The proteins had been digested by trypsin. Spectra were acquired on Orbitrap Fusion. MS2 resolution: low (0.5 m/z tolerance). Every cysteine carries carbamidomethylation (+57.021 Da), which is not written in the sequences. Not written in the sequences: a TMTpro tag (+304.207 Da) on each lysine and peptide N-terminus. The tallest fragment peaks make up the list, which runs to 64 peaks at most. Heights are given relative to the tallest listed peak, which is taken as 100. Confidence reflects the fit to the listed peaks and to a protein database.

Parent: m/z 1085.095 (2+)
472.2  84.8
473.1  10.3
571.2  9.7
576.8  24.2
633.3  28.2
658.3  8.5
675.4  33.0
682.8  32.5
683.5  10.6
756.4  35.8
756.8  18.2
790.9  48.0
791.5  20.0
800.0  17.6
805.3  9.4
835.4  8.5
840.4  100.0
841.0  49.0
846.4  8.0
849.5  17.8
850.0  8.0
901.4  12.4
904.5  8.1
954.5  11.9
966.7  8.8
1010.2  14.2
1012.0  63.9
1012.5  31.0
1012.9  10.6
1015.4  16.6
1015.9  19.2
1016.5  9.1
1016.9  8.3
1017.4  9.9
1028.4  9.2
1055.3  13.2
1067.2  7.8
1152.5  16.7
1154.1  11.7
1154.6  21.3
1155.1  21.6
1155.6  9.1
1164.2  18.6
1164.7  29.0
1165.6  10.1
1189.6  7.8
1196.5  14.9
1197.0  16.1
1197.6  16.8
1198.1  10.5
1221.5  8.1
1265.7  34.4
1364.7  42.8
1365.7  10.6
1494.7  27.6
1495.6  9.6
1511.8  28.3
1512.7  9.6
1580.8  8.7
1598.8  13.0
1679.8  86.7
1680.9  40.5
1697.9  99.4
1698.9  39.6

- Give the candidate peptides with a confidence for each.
  1. SLGLPENHIVFSVPIDQ	99%

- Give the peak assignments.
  [(472.2, "y4"), (571.2, "y5"), (658.3, "y6"), (805.3, "y7"), (904.5, "y8"), (1017.4, "y9"), (1154.6, "y10"), (1494.7, "y13"), (675.4, "b4"), (901.4, "b6"), (1015.4, "b7"), (1152.5, "b8"), (576.8, "b8^2"), (1265.7, "b9"), (633.3, "b9^2"), (1364.7, "b10"), (682.8, "b10^2"), (1511.8, "b11"), (756.4, "b11^2"), (1598.8, "b12"), (800.0, "b12^2"), (1697.9, "b13"), (849.5, "b13^2"), (954.5, "b15^2"), (1012.0, "b16^2"), (1580.8, "b12-H2O"), (1679.8, "b13-H2O"), (473.1, "y4+i"), (1365.7, "b10+i"), (1495.6, "y13+i"), (1512.7, "b11+i"), (1680.9, "b13-H2O+i"), (1698.9, "b13+i")]

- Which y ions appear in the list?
  y4, y5, y6, y7, y8, y9, y10 and y13.

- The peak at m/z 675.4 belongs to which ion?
  m/z 675.4 corresponds to b4, i.e. the first 4 residues (SLGL), charge 1+.

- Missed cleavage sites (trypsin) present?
  Missed cleavages: none.